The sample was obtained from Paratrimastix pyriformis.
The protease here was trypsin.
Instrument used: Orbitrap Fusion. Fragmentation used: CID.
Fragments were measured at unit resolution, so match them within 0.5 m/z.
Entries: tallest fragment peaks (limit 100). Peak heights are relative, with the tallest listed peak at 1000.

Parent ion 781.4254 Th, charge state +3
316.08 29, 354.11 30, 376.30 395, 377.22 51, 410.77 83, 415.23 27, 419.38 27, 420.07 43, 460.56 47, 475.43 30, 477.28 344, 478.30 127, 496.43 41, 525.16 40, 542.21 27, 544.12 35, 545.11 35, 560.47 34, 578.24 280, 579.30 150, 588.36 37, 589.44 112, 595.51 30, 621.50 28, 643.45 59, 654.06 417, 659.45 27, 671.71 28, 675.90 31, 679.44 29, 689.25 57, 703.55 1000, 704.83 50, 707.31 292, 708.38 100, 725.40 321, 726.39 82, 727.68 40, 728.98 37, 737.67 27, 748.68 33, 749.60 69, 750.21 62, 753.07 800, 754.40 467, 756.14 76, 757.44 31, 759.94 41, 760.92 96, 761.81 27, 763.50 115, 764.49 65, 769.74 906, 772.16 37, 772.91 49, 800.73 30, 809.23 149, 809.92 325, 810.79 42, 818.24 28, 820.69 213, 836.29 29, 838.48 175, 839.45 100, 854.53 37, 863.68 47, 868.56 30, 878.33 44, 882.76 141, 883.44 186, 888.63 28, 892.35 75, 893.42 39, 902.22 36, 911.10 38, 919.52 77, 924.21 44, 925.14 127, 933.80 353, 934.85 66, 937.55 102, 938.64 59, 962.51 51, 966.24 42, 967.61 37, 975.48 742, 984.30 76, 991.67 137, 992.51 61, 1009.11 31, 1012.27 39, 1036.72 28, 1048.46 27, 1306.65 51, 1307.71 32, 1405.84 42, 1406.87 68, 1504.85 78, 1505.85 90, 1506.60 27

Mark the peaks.
- 376.30: y1
- 477.28: y2
- 578.24: y3
- 589.44: b9²⁺
- 654.06: b10²⁺
- 703.55: b11²⁺
- 707.31: y4-H2O
- 725.40: y4
- 726.39: y4 iso1
- 753.07: b12²⁺
- 763.50: b5
- 764.49: b5 iso1
- 809.92: b13²⁺
- 838.48: y5
- 839.45: y5 iso1
- 883.44: b14²⁺
- 933.80: b15²⁺
- 937.55: y6
- 938.64: y6 iso1
- 991.67: b7
- 992.51: b7 iso1
- 1036.72: y7
- 1048.46: b8
- 1306.65: b10
- 1307.71: b10 iso1
- 1405.84: b11
- 1504.85: b12
- 1505.85: b12 iso1

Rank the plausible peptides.
[TMT6plex]-FESGIEVGEEVVLM[Oxidation]TTK[TMT6plex] (confidence 0.99)

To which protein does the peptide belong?
Centromere/microtubule-binding protein cbf5 (PAPYR_3224, A0ABQ8UN45), residues 301 to 317.

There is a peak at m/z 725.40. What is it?
The peak at m/z 725.40 is the ion y4, which here means the last 4 residues (MTTK), charge 1+.